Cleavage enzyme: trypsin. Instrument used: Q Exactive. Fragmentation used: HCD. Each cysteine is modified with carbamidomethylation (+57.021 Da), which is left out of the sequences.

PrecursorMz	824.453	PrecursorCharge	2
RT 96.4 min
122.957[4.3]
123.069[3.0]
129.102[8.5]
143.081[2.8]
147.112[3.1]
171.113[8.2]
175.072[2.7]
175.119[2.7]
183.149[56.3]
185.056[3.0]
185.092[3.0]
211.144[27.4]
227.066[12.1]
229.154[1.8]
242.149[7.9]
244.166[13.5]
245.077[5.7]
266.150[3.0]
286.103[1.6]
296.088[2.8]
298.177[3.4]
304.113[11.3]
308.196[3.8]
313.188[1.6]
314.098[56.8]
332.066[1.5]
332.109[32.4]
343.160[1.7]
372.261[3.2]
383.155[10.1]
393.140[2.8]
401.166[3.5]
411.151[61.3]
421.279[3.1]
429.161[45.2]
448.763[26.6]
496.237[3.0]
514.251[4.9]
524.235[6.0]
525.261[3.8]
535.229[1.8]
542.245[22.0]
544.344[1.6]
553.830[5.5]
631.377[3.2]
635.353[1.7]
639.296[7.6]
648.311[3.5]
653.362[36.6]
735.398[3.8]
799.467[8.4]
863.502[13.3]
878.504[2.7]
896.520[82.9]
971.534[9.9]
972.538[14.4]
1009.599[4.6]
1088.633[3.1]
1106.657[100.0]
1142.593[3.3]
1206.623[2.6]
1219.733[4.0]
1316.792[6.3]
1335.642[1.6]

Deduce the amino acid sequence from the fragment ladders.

Neutral precursor mass: 1646.891 Da, from m/z 824.453 at charge 2+.

y ladder, read from the C-terminal end, beginning with water plus a proton (19.018):
y1 147.112: +128.094 = K
y2 244.166: +97.054 = P
y3 372.261: +128.095 = K
y5 544.344: +172.083 = a gap that may be A + T (this step gives no order)
y6 631.377: +87.033 = S
y8 799.467: +168.090 = a gap that may be A + P (this step gives no order)
y9 896.520: +97.053 = P
y10 1009.599: +113.079 = L/I
y11 1106.657: +97.058 = P
y12 1219.733: +113.076 = L/I
y13 1316.792: +97.059 = P
Remainder from the last y ion to MH+: 331.11 = a gap that this step does not resolve

Reading the b ions from the N-terminus, with a proton (1.007) as the start:
b2 245.077: +244.070 = a gap that may be D + E, or M(+15.99) + P (this step gives no order)
b3 332.109: +87.032 = S
b4 429.161: +97.052 = P
b5 542.245: +113.084 = L/I
b6 639.296: +97.051 = P

What the steps support is {244.070}SPLPLP{168.090}S{172.083}KPK; they leave the rest open. Any L could be I.

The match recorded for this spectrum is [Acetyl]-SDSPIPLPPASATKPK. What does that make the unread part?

244.070: [Acetyl]-SD, 244.070 by calculation
168.090: PA, 168.090 by calculation
172.083: AT, 172.085 by calculation
Calculated mass 1646.888 Da; observed 1646.891 Da.

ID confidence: 0.99
Fragment matches: y1-H2O 129.102 | y1 147.112 | int(PI-CO) 183.149 | int(SP) 185.092 | int(PI) 211.144 | b2-H2O 227.066 | y2 244.166 | b2 245.077 | int(PPA) 266.150 | int(SPI) 298.177 | a3 304.113 | int(PIP) 308.196 | b3-H2O 314.098 | b3 332.109 | y3 372.261 | a4 401.166 | b4-H2O 411.151 | int(PIPL) 421.279 | b4 429.161 | y9²⁺ 448.763 | a5 514.251 | b5-H2O 524.235 | b5 542.245 | y5 544.344 | y11²⁺ 553.830 | y6 631.377 | b6 639.296 | y8 799.467 | y9-H2O 878.504 | y9 896.520 | y10 1009.599 | y11 1106.657 | y12 1219.733 | y13 1316.792